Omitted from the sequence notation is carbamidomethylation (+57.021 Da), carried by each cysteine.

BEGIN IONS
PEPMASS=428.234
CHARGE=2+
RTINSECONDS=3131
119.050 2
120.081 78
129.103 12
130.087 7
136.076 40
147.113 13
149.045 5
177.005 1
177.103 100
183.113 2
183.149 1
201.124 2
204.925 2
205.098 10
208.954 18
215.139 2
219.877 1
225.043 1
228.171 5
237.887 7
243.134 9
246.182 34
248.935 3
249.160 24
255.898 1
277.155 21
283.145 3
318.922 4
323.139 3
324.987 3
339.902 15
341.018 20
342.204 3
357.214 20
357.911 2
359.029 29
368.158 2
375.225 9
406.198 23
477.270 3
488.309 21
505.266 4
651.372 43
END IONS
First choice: GFYLEVK, 98%
Modified residues: none; Chemical formula: C42H62N8O11; Bond coverage: 5 of 6; Precursor neutral mass: 854.453 Da; Residues whose order the peaks leave open: G1-F2
Interpreted peaks: 120.08 is imm F, 129.10 is y1-H2O, 130.09 is y1-NH3, 136.08 is imm Y, 147.11 is y1, 177.10 is a2, 205.10 is b2, 215.14 is internal LE-CO, 228.17 is y2-H2O, 243.13 is internal LE, 246.18 is y2, 249.16 is internal YL-CO, 277.16 is internal YL, 342.20 is internal LEV, 357.21 is y3-H2O, 368.16 is b3, 375.23 is y3, 406.20 is internal YLE, 488.31 is y4, 505.27 is internal YLEV, 651.37 is y5

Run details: The sample was sourced from Homo sapiens. Protease: trypsin. The peptide ions were fragmented by HCD.